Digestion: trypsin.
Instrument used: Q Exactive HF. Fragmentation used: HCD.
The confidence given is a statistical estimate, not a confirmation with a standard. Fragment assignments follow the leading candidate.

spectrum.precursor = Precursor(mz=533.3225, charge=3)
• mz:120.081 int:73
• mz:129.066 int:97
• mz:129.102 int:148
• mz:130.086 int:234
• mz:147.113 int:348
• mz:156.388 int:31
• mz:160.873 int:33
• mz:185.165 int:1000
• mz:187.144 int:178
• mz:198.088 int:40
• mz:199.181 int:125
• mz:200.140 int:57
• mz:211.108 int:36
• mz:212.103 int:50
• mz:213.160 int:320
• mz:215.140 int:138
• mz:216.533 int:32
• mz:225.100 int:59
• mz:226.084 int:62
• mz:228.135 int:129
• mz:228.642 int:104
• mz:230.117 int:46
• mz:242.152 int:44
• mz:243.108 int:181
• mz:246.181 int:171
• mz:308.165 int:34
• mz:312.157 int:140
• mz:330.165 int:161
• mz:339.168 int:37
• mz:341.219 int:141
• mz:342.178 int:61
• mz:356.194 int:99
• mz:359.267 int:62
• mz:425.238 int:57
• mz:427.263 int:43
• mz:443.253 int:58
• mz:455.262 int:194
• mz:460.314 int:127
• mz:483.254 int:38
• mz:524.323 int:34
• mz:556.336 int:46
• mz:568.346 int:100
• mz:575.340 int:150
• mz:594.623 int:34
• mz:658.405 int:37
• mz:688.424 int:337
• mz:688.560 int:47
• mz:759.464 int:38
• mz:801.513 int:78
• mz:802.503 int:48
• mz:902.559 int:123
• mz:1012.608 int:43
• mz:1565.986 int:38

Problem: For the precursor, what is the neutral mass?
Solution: In daltons, 1596.946, from (m/z − 1.00728) × 3.

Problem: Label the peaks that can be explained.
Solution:
129.102 → y1-H2O
130.086 → y1-NH3
147.113 → y1
185.165 → a2
187.144 → internal-TL-CO
200.140 → internal-VQ-CO
213.160 → b2
215.140 → internal-TL
228.135 → internal-VQ
242.152 → internal-LQ
243.108 → internal-QN
246.181 → y2
312.157 → internal-LDT-H2O
330.165 → internal-LDT
341.219 → b3
342.178 → internal-VQN
356.194 → internal-QNL
359.267 → y3
427.263 → a4
443.253 → internal-TLLD
455.262 → b4
460.314 → y4
568.346 → b5
575.340 → y5
688.424 → y6
801.513 → y7
902.559 → y8
1012.608 → y9-H2O

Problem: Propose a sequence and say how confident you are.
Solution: LVQNLQTLLDTLVK (confidence 0.99)